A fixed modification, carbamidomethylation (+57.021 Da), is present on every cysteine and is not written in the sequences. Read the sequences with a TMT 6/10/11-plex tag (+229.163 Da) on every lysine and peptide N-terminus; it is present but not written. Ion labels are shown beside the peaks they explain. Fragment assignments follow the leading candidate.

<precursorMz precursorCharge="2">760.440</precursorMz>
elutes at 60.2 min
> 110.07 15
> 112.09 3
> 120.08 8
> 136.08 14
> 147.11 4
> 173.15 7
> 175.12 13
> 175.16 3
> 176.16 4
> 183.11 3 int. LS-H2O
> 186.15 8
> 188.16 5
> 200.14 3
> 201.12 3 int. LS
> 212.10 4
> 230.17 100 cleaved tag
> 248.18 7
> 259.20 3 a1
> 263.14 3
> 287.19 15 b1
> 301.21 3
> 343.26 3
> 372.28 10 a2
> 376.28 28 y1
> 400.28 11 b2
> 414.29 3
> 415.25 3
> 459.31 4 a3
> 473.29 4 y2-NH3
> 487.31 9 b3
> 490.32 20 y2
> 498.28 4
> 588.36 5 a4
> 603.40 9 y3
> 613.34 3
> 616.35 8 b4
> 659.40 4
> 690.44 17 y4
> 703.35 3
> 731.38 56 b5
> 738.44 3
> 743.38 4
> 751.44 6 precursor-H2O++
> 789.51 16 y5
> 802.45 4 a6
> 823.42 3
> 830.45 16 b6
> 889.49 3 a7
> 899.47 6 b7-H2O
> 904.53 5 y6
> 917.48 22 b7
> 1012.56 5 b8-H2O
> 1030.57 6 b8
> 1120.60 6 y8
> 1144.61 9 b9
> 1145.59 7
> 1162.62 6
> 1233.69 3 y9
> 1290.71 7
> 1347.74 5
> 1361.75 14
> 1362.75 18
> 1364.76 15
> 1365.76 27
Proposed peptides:
- GLSEDVSINK - confident, 99%
Molecular formula: C60[13C]8H116N14[15N]2O22
Calculated monoisotopic mass: 1518.8659 Da
Matched intensity: 64%
Backbone bonds with an ion: 9 of 9
Protein: 116 kDa U5 small nuclear ribonucleoprotein component (Dmel\CG4849, Q9VAX8)
Taxon: Drosophila melanogaster
Residues the ladder does not order: none

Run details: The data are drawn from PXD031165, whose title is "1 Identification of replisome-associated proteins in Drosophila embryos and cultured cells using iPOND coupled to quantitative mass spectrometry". Organism of origin: Drosophila melanogaster. Recorded for this sample: extract: iPOND streptavidin pull-down of EdU-labelled nascent chromatin; multiplexed conditions: EdU pulse and thymidine chase replicates. Proteolytic enzyme: trypsin. Precursor fragmentation: HCD.